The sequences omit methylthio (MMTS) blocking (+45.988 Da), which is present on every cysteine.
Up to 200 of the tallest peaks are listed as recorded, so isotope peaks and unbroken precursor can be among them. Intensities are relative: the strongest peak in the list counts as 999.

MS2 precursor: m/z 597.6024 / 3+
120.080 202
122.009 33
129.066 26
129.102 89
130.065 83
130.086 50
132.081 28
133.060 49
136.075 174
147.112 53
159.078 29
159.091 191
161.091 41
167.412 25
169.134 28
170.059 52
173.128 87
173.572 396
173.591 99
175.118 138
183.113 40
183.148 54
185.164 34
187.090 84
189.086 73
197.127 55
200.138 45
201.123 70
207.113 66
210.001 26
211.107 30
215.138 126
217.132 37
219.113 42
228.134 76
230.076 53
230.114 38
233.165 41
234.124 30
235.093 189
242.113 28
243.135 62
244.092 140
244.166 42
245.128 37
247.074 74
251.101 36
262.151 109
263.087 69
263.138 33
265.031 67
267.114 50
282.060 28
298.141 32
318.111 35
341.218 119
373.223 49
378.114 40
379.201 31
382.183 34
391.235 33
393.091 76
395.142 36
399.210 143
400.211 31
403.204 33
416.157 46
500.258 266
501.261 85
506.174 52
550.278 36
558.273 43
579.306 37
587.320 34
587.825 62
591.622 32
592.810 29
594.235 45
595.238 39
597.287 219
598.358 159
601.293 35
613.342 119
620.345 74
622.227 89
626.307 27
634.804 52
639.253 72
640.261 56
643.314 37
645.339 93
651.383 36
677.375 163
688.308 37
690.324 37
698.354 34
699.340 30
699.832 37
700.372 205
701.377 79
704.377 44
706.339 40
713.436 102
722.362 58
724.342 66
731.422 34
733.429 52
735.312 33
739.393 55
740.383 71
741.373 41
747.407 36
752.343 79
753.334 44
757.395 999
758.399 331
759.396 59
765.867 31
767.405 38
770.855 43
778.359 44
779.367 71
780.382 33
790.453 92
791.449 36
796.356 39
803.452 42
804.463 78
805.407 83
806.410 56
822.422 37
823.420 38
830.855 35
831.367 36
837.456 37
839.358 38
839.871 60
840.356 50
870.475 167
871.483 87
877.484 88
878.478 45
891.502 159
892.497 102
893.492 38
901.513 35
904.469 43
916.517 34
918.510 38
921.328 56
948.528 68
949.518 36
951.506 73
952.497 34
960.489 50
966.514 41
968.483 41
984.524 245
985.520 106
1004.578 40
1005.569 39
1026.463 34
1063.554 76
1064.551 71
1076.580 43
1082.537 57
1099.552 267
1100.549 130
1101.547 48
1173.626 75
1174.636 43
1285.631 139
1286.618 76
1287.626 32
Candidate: ICDQWDNLGSLTHSR, probability 99%
Mass error: -1.2 ppm | Matched intensity: 38% | Bonds covered: 14 of 14 | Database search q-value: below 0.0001 | Species: Mus musculus | Observed mass: 1789.785 Da | Stretches of unproven order: none
Fragment annotation: 159.091: immonium W, 175.118: y1, 235.093: a2, 245.128: y2-NH3, 262.151: y2, 263.087: b2, 378.114: b3, 379.201: y7++, 382.183: y3-NH3, 393.091: internal CDQ, 399.210: y3, 400.211: y3 M+1, 416.157: internal WDN, 500.258: y4, 501.261: y4 M+1, 506.174: b4, 550.278: y10++, 613.342: y5, 634.804: y11-NH3++, 643.314: y11++, 700.372: y6, 701.377: y6 M+1, 739.393: y7-H2O, 757.395: y7, 758.399: y7 M+1, 759.396: y7 M+2, 830.855: y14-NH3++, 839.358: y14++, 870.475: y8, 871.483: y8 M+1, 921.328: b7, 966.514: y9-H2O, 984.524: y9, 985.520: y9 M+1, 1099.552: y10, 1100.549: y10 M+1, 1101.547: y10 M+2, 1285.631: y11
Apparently also in the isolation window: IEINFPAEYPFKPPK [z=3] - 147.112: y1, 243.135: b2, 244.166: y2, 341.218: y3, 713.436: y6, 1076.580: y9, 1173.626: y10

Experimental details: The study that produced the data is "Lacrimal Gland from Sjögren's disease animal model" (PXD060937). Organism(s): Mus musculus. Sample conditions: material: lacrimal gland; strain: NOR/LtJ (NOD-derived); health: Sjögren's disease model (dry eye); time: 38 weeks of age; extract: urea lysate, S-Trap tryptic digest. For digestion, trypsin was used. Mass spectrometer Orbitrap Fusion ETD, fragmentation HCD.